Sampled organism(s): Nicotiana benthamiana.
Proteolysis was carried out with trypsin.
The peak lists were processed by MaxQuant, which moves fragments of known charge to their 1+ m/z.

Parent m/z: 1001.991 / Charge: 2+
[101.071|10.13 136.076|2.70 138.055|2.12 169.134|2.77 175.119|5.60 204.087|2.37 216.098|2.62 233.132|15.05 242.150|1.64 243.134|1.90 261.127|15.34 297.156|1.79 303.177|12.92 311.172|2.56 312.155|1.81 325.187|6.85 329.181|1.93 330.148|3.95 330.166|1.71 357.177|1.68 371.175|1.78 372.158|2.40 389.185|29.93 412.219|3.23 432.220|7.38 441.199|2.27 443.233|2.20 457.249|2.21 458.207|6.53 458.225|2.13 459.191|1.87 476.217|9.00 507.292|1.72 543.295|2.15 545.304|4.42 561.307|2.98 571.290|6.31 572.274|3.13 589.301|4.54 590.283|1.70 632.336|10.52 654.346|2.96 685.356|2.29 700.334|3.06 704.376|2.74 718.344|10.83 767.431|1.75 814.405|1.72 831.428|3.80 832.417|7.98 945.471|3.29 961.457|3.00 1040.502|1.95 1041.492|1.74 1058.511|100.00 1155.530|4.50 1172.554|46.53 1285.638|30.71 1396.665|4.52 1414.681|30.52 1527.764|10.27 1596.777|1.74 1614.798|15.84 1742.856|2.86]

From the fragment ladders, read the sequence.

The precursor is at m/z 1001.991, its charge is 2+, and its neutral mass is 2001.967 Da.

y-ion ladder, read starting at the C-terminus, from H2O plus a proton (19.018):
y1 175.119: +156.101 = R
y2 303.177: +128.058 = Q
y3 432.220: +129.043 = E
y4 545.304: +113.084 = L/I
y5 632.336: +87.032 = S
y7 832.417: +200.081 = a mass that would fit A + E
y8 961.457: +129.040 = E
y9 1058.511: +97.054 = P
y10 1172.554: +114.043 = N
y11 1285.638: +113.084 = L/I
y12 1414.681: +129.043 = E
y13 1527.764: +113.083 = L/I
y14 1614.798: +87.034 = S
y15 1742.856: +128.058 = Q
Mass difference, last y ion to MH+: 260.12 = a mass that would fit L/I + M(+15.99), or P + Y

Series: b; read from: N-terminus; start: a proton (1.007):
b2 261.127: +260.120 = a mass that would fit L/I + M(+15.99), or P + Y
b3 389.185: +128.058 = Q
b4 476.217: +87.032 = S
b5 589.301: +113.084 = L/I
b6 718.344: +129.043 = E
b7 831.428: +113.084 = L/I
b8 945.471: +114.043 = N

Reading, N- to C-terminus: <260.120>QSLELNPE<200.081>SLEQR (unresolved stretches are given as masses). L stands for leucine or isoleucine, which have the same mass.

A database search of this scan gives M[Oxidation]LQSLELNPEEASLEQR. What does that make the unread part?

M[Oxidation]L weighs 260.119, for the gap of 260.120.
EA weighs 200.080, for the gap of 200.081.
Peptide mass: 2001.968 Da (calculated).

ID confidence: 99%
Fragment ions:
  175.119 y1
  303.177 y2
  432.220 y3
  545.304 y4
  632.336 y5
  832.417 y7
  961.457 y8
  1058.511 y9
  1172.554 y10
  1285.638 y11
  1414.681 y12
  1527.764 y13
  1614.798 y14
  1742.856 y15
  261.127 b2
  389.185 b3
  476.217 b4
  589.301 b5
  718.344 b6
  831.428 b7
  945.471 b8
  685.356 y6-H2O
  1040.502 y9-H2O
  1041.492 y9-NH3
  1155.530 y10-NH3
  1396.665 y12-H2O
  1596.777 y14-H2O
  325.187 b3-CH4SO
  371.175 b3-H2O
  372.158 b3-NH3
  412.219 b4-CH4SO
  458.207 b4-H2O
  459.191 b4-NH3
  571.290 b5-H2O
  572.274 b5-NH3
  654.346 b6-CH4SO
  700.334 b6-H2O
  767.431 b7-CH4SO
  814.405 b7-NH3
  233.132 a2
  561.307 a5
  216.098 QS internal
  242.150 LQ internal
  243.134 LE internal
  311.172 LQS-H2O internal
  312.155 SLE-H2O internal
  329.181 LQS internal
  330.166 SLE internal
  357.177 ELN internal
  458.225 QSLE internal
  101.071 immonium Q